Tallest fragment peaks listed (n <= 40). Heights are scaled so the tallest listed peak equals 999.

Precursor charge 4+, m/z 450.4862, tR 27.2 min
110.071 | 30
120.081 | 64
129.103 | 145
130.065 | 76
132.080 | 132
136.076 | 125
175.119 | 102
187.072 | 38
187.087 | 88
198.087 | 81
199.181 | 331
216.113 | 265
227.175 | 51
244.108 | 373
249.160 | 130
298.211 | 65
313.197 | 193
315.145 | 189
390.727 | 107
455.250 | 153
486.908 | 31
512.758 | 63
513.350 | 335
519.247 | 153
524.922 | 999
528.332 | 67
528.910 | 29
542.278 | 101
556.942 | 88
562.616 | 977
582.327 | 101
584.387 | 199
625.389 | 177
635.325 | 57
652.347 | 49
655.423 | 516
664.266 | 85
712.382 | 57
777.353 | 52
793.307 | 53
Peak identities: y1 +R = 175.12, y5 = 652.35, y6^2+ +K = 390.73, y7^2+ +E = 455.25, y8^2+ +D = 512.76, y11^3+ +YRD = 486.91, y12^3+ +N = 524.92, y13^3+ +I = 562.62, b2 +II = 227.18, b13^3+ = 542.28, y5-NH3 = 635.33, a2 = 199.18, imm F = 120.08, imm Y = 136.08
ID: IINYRDDEKSFSRR, 0.99
Modifications: none | Calculated mass: 1797.9122 Da | Mass error: +1.9 ppm | Intensity explained: 46% | Source protein: Ubiquitin carboxyl-terminal hydrolase 7 (USP7, Q93009) | Organism: Homo sapiens | Measured neutral mass: 1797.916 Da | Stretches of unproven order: Y4-D6, S10-R13

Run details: The specimen is from Homo sapiens. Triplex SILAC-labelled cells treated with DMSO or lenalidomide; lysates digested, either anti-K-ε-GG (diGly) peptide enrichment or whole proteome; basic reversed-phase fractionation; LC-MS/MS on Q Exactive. Sample details: extract: whole proteome; method: triplex SILAC (light/medium/heavy), basic reversed-phase fractionation, Q Exactive; silac mix: light lenalidomide 1 uM, medium lenalidomide 10 uM, heavy DMSO; fraction: 04. Digestion of the proteins employed trypsin. The peptide ions were fragmented by HCD.